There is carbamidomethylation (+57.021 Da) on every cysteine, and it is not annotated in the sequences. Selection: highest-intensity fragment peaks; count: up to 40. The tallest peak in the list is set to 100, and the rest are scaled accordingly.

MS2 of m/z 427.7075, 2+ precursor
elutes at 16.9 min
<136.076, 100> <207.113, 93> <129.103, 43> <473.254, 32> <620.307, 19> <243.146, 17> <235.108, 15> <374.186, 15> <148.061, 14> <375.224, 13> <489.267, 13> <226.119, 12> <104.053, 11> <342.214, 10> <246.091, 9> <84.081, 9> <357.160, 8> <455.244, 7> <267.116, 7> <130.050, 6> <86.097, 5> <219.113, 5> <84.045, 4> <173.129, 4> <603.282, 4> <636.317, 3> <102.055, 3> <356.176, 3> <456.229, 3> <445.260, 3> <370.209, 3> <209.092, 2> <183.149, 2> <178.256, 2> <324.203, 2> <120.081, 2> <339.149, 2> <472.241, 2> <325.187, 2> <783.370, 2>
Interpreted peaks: 136.08 imm. Y, 207.11 a2, 473.25 int(MNKV), 620.31 y5, 243.15 int(NK), 235.11 b2, 374.19 int(MNK), 148.06 y1, 375.22 y3, 489.27 y4, 104.05 imm. M, 342.21 int(NKV), 246.09 int(MN), 84.08 imm. K-NH3, 130.05 y1-H2O, 84.05 imm. E-H2O, 603.28 y5-NH3, 102.06 imm. E, 472.24 y4-NH3, 783.37 y6
Putative peptide: AYMNKVE
Assignment confidence: 0.99
Other contenders: -
Chemical formula: C37H59N9O12S
Calculated mass: 853.4004 Da
Precursor mass error: +0.1 ppm
Matched intensity: 76%
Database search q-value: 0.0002
Order not shown by the fragments: K5-V6

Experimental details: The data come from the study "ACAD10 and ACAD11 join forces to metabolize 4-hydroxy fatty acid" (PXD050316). Biological source: Homo sapiens. Sample details: material: cell lysate affinity pull-down; extract: anti-HA pull-down. The peptides come from proteins digested with Glu-C. Data were collected with HCD fragmentation on Orbitrap Fusion Lumos.